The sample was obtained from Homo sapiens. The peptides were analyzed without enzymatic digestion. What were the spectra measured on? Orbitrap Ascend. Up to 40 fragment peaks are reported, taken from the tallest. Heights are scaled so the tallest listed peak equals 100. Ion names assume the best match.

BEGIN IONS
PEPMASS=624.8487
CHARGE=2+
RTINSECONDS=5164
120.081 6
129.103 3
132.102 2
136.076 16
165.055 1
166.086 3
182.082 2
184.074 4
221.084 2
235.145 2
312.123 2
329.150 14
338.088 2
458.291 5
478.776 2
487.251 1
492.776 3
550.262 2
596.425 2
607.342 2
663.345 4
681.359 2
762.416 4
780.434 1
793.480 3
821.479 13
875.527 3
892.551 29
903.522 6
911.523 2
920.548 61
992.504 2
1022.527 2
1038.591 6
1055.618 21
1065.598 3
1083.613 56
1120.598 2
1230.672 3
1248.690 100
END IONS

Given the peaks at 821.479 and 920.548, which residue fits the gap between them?
The distance between the peaks is 99.069, which fits the residue mass of valine (V), 99.068.

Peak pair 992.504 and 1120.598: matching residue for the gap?
gap=128.094; residue=lysine (K); residue mass=128.095

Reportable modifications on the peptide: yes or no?
No reportable modification.

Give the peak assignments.
166.086 (y1+); 329.150 (y2+); 992.504 (y8+); 1120.598 (y9+); 821.479 (b7+); 920.548 (b8+); 1083.613 (b9+); 903.522 (b8-NH3+); 1065.598 (b9-H2O+); 793.480 (a7+); 892.551 (a8+); 1055.618 (a9+); 1248.690 (prec+); 120.081 (imm F); 136.076 (imm Y)

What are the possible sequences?
KKRGFGFVYF (99%)

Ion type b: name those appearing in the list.
b7, b8 and b9.

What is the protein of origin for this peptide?
Heterogeneous nuclear ribonucleoprotein A0 (HNRNPA0, Q13151), residues 137 to 146.

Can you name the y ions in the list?
y1, y2, y8 and y9.